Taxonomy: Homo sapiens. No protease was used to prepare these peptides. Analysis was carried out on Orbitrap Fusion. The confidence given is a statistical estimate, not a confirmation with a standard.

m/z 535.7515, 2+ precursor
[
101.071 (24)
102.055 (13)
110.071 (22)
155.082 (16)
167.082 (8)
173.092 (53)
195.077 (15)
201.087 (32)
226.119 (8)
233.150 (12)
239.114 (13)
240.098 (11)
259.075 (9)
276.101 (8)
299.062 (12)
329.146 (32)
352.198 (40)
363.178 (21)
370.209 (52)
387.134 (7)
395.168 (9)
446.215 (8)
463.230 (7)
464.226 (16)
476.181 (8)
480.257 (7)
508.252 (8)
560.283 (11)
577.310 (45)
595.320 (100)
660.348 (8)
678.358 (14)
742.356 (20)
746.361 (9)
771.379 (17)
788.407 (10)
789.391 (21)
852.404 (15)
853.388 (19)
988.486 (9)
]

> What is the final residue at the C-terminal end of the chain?
L/I, that is, leucine or isoleucine.

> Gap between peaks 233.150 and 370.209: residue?
That is a gap of 137.059, so it matches histidine (H) (residue mass 137.059).

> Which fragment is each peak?
y2: 233.150
y3: 370.209
y5: 595.320
y6: 742.356
b2: 201.087
b3: 329.146
b4: 476.181
y3-H2O: 352.198
y4-H2O: 480.257
y5-H2O: 577.310
y6-CH4SO: 678.358
y7-H2O: 852.404
y7-NH3: 853.388
a2: 173.092
internal PQ: 226.119
internal HT: 239.114
internal QM(ox): 276.101
internal PQH: 363.178
internal PQHT: 464.226
Q immonium: 101.071
E immonium: 102.055
H immonium: 110.071

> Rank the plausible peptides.
AEQM(ox)PQHTL [99%]

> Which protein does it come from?
Chromodomain-helicase-DNA-binding protein 9 (CHD9, Q3L8U1), residues 618 to 626.

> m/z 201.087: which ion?
Peak m/z 201.087 -> b2: the first 2 residues (AE), charge 1+.

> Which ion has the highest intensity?
m/z: 595.320 | Ion: y5 | Description: the last 5 residues (PQHTL), charge 1+